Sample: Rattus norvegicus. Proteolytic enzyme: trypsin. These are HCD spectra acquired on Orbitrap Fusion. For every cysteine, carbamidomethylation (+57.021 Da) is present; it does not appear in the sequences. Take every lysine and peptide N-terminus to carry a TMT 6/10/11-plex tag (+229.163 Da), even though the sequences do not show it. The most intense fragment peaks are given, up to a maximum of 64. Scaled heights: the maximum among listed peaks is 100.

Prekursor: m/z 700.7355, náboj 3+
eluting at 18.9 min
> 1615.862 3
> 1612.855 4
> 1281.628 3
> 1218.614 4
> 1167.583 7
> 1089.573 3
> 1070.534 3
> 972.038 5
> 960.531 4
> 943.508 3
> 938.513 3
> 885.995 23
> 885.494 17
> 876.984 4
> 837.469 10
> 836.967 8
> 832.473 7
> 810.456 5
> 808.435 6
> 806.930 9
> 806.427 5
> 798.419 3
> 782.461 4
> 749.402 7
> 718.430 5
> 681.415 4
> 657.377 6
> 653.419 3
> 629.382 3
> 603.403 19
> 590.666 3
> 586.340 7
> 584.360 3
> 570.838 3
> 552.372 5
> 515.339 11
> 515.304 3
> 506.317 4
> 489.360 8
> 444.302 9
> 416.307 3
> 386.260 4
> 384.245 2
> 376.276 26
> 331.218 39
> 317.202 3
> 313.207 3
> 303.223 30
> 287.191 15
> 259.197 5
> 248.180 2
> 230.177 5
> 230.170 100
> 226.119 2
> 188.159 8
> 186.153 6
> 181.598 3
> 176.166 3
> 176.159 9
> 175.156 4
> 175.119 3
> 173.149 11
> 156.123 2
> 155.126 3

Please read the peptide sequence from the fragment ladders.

Precursor at m/z 700.7355 and 3+, hence neutral mass 2099.185 Da.

y ladder as read from the C-terminus, with water plus a proton (19.018) as the base:
y1 376.276: +357.258 = K(+229.16)
y2 489.360: +113.084 = L/I
y3 603.403: +114.043 = N
y4 718.430: +115.027 = D
y5 832.473: +114.043 = N
y6 960.531: +128.058 = Q
y7 1089.573: +129.042 = E
y8 1218.614: +129.041 = E
Subtracting the last y ion from MH+: 881.58 = a stretch that the mass alone does not identify

From these steps alone: <881.58>EEQNDNLK. L is written for L/I.

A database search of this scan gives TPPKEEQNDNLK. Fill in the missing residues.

881.58 Da is [TMT6plex]-TPPK[TMT6plex], whose residues add up to 881.574.
The whole peptide comes to 2099.183 Da, against 2099.185 measured.

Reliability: firm, 99%
Assigned peaks:
376.276	y1
489.360	y2
603.403	y3
718.430	y4
832.473	y5
960.531	y6
1089.573	y7
1218.614	y8
836.967	y10++
885.494	y11++
590.666	y11+++
331.218	b1
506.317	b5++
570.838	b6++
749.402	b9++
806.427	b10++
943.508	y6-NH3
876.984	y11-NH3++
303.223	a1
552.372	int. PPK
584.360	int. PKE
681.415	int. PPKE
810.456	int. PPKEE
938.513	int. PPKEEQ
230.170	tag ion
806.930	b10++ isotope
837.469	y10++ isotope
885.995	y11++ isotope